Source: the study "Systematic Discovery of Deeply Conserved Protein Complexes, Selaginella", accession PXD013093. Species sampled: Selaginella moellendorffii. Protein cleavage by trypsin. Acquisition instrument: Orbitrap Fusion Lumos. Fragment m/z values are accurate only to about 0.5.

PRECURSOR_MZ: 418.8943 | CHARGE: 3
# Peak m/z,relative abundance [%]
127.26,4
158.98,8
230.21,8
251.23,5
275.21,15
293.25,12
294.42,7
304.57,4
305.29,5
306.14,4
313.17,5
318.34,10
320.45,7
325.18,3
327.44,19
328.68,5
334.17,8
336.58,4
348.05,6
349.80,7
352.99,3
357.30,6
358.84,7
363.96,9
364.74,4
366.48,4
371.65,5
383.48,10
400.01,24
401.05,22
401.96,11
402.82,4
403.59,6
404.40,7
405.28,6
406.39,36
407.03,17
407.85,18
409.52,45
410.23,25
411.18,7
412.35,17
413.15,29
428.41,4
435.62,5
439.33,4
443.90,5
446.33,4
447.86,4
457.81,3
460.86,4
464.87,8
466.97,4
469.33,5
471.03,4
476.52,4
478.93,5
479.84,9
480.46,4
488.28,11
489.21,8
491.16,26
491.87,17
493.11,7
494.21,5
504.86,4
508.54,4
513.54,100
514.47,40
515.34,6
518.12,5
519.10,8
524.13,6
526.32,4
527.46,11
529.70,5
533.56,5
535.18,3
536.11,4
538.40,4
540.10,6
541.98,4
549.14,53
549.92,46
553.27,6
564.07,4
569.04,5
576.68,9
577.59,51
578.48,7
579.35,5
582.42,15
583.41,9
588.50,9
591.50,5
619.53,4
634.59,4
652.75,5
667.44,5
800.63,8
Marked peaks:
y(3) +ASK: 305.29
y(4) +V: 404.40
y(5) +S: 491.16
y(6) +P: 588.50
y(10)^2+: 513.54
y(11)^2+ +A: 549.14
y(12)^2+ +G: 577.59
b(2) +TG: 158.98
b(3) +A: 230.21
b(7): 667.44
b(7)^2+: 334.17
p-18^3+: 413.15
First choice: TGAPKPDPSVASK - secure, 98%
Mods: none; Elemental formula: C54H91N15O19; Explained intensity: 28%; Cleavages seen: 7 of 12; Precursor neutral mass: 1253.661 Da